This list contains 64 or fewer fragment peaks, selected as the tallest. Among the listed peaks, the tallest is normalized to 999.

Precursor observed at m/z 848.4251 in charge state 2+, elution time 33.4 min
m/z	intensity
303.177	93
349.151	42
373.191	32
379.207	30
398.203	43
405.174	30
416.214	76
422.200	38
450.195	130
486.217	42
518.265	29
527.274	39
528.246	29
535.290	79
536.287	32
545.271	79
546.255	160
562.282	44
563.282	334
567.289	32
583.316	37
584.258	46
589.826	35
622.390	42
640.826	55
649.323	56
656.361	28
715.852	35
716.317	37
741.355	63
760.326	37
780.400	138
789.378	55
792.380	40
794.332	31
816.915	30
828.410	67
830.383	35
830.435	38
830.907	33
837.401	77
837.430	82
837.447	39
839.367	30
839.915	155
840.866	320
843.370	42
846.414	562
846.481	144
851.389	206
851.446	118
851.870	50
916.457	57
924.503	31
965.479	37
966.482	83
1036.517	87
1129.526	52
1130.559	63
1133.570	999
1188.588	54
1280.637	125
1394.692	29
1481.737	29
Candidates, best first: {"ITSNFPANASYNIQR": "confident, 99%"}
PTMs: none | Chemical formula: C74H114N22O24 | Theoretical neutral mass: 1694.8376 Da | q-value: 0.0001 | Order not shown by the fragments: I1-T2, N8-A9, S10-I13, Q14-R15
Interpreted peaks:
303.177	93	y2+
349.151	42	SNF internal
373.191	32	unassigned
379.207	30	unassigned
398.203	43	b4-H2O+
405.174	30	unassigned
416.214	76	b4+
422.200	38	unassigned
450.195	130	TSNF internal
486.217	42	unassigned
518.265	29	unassigned
527.274	39	unassigned
528.246	29	unassigned
535.290	79	a5+
536.287	32	unassigned
545.271	79	b5-H2O+
546.255	160	b5-NH3+
562.282	44	unassigned
563.282	334	b5+
567.289	32	y10++
583.316	37	unassigned
584.258	46	unassigned
589.826	35	unassigned
622.390	42	unassigned
640.826	55	y11++
649.323	56	unassigned
656.361	28	unassigned
715.852	35	unassigned
716.317	37	unassigned
741.355	63	y13++
760.326	37	unassigned
780.400	138	y6+
789.378	55	unassigned
792.380	40	unassigned
794.332	31	unassigned
816.915	30	unassigned
828.410	67	unassigned
830.383	35	unassigned
830.435	38	unassigned
830.907	33	unassigned
837.401	77	unassigned
837.430	82	unassigned
837.447	39	unassigned
839.367	30	unassigned
839.915	155	precursor-NH3++
840.866	320	unassigned
843.370	42	unassigned
846.414	562	unassigned
846.481	144	unassigned
851.389	206	unassigned
851.446	118	unassigned
851.870	50	unassigned
916.457	57	b9+
924.503	31	unassigned
965.479	37	y8+
966.482	83	unassigned
1036.517	87	y9+
1129.526	52	unassigned
1130.559	63	unassigned
1133.570	999	y10+
1188.588	54	unassigned
1280.637	125	y11+
1394.692	29	y12+
1481.737	29	unassigned

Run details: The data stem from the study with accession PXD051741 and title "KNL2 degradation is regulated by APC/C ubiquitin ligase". Source species: Arabidopsis thaliana. Sample conditions: extract: IgG bead affinity purification, in-gel tryptic digest. Digestion: trypsin. Instrument = maXis.